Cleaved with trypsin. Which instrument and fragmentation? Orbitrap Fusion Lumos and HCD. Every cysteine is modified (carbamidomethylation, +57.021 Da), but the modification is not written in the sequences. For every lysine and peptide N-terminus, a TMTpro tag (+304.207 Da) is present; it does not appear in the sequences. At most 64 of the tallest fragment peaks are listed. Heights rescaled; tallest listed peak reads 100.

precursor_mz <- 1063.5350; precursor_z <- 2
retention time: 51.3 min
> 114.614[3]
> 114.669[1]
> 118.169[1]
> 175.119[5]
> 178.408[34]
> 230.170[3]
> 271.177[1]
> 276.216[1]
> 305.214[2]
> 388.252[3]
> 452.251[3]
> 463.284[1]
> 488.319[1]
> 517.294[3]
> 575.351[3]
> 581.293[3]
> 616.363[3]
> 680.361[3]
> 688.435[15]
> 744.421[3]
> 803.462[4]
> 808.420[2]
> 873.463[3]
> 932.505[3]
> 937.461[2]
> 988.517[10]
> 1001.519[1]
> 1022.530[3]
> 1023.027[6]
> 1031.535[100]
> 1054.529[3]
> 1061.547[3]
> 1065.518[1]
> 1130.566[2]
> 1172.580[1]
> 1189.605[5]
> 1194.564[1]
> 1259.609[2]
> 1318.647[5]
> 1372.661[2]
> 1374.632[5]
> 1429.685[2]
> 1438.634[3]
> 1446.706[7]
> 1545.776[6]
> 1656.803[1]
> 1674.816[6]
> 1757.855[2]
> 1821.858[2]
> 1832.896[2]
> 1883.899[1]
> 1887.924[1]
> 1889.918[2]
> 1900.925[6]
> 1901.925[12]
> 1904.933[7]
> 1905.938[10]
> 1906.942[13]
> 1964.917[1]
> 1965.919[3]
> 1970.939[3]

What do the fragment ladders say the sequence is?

From precursor m/z 1063.5350 and charge 2+, the neutral mass comes to 2125.055 Da.

y series, read from the C-terminus, starting from water plus a proton (19.018):
y1 175.119: +156.101 = R
y? 488.319: +313.200 = a gap that this step does not resolve
y? 575.351: +87.032 = S
y? 688.435: +113.084 = L/I
y? 803.462: +115.027 = D
y? 932.505: +129.043 = E
y? 1061.547: +129.042 = E
y? 1189.605: +128.058 = Q
y? 1318.647: +129.042 = E
y? 1446.706: +128.059 = Q
y? 1545.776: +99.070 = V
y? 1674.816: +129.040 = E
Last y -> MH+ (whole peptide): 451.25 = M(+15.99) with the terminal +304.21

In the b series, reading runs from the N-terminus and begins at a proton (1.007):
b1 452.251: +451.244 = M(+15.99) with the terminal +304.21
b2 581.293: +129.042 = E
b3 680.361: +99.068 = V
b4 808.420: +128.059 = Q
b5 937.461: +129.041 = E
b6 1065.518: +128.057 = Q
b7 1194.564: +129.046 = E
b9 1438.634: +244.070 = possibly D + E, or M(+15.99) + P

From these steps alone: M[Oxidation]EVQEQEEDLS[313.200 Da]R. Leu and Ile weigh the same, so both are written L.

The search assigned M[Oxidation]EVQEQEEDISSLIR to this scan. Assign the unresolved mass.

313.200 = SLI (calculated 313.200)
Total: 2125.053 Da calculated, 2125.055 Da from the precursor.

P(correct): 0.99
Explained peaks:
175.119 y1
271.177 y2-NH3
305.214 cleaved tag
452.251 b1
488.319 y4
517.294 b2-CH4SO
575.351 y5
581.293 b2
616.363 b3-CH4SO
680.361 b3
688.435 y6
744.421 b4-CH4SO
803.462 y7
808.420 b4
873.463 b5-CH4SO
932.505 y8
937.461 b5
1001.519 b6-CH4SO
1031.535 p-CH4SO(2+)
1054.529 p-H2O(2+)
1061.547 y9
1065.518 b6
1130.566 b7-CH4SO
1172.580 y10-NH3
1189.605 y10
1194.564 b7
1259.609 b8-CH4SO
1318.647 y11
1374.632 b9-CH4SO
1429.685 y12-NH3
1438.634 b9
1446.706 y12
1545.776 y13
1656.803 y14-H2O
1674.816 y14